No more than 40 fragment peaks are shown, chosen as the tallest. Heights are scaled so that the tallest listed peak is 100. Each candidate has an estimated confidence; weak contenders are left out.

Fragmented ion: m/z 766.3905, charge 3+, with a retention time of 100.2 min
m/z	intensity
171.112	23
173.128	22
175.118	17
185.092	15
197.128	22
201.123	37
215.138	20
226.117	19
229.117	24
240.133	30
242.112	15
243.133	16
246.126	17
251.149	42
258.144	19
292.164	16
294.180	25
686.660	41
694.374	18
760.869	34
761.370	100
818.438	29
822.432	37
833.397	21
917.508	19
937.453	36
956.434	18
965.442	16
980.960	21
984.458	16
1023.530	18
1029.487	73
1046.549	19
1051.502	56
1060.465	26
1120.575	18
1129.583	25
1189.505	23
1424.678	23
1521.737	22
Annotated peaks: 292.16 -> b2+, 294.18 -> y2+, 694.37 -> y6+, 818.44 -> b7+, 822.43 -> y8+, 917.51 -> b8+, 937.45 -> y9+, 1046.55 -> b9+, 1051.50 -> y10+, 1129.58 -> b10-H2O+
Top hit: KYPITTNVETVNDGAESALFK
Reliability: 90%
Alternative assignments: none close
Mods: none | Theoretical neutral mass: 2296.1587 Da | Matched intensity: 26% | Cleavages seen: 9 of 20 | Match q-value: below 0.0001

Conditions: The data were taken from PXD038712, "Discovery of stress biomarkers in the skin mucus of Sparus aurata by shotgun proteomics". Biological source: Sparus aurata. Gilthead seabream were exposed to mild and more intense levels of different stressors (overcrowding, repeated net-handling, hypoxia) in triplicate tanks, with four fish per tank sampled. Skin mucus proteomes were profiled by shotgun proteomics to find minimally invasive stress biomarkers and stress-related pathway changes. Experimental condition: material: skin mucus; treatment: hypoxia. The digesting enzyme was trypsin. The instrument used was Q Exactive.